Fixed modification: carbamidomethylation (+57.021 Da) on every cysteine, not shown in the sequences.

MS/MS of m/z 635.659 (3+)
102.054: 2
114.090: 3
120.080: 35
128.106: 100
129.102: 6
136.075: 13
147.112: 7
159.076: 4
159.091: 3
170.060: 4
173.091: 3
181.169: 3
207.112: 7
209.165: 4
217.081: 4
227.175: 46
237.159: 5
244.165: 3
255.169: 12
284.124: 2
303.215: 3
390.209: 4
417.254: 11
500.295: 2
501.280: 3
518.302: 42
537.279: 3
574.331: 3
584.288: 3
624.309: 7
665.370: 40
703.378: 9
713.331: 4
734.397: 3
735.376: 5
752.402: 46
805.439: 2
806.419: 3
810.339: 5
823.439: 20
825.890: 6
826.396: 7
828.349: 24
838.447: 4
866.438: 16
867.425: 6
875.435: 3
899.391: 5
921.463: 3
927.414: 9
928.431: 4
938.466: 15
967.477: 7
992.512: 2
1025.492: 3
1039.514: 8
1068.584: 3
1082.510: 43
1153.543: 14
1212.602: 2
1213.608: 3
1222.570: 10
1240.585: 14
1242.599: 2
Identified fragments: {"147.11": "y1", "303.22": "y2", "417.25": "y3", "518.30": "y4", "665.37": "y5", "752.40": "y6", "823.44": "y7", "938.47": "y8", "1039.51": "y9", "825.89": "y13++", "875.44": "y14++", "255.17": "b2", "574.33": "b4", "703.38": "b5", "866.44": "b6", "967.48": "b7", "1082.51": "b8", "1153.54": "b9", "1240.59": "b10", "129.10": "y1-H2O", "500.30": "y4-H2O", "501.28": "y4-NH3", "734.40": "y6-H2O", "735.38": "y6-NH3", "806.42": "y7-NH3", "237.16": "b2-H2O", "1222.57": "b10-H2O", "128.11": "a1", "227.18": "a2", "838.45": "a6", "159.08": "int AS", "217.08": "int TD", "102.05": "imm E", "120.08": "imm F", "136.08": "imm Y", "826.40": "y13++ isotope"}
Proposed peptides: {"(+42.01)-LVYREYTDASFTNRK": "confident"}
Molecular formula: C85H129N23O27
Monoisotopic mass: 1903.9428 Da
Matched intensity: 82%
Protein's organism: Homo sapiens
Stretches of unproven order: Y3-R4

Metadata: Species: Homo sapiens. Proteins were digested with trypsin. Fragmented by HCD.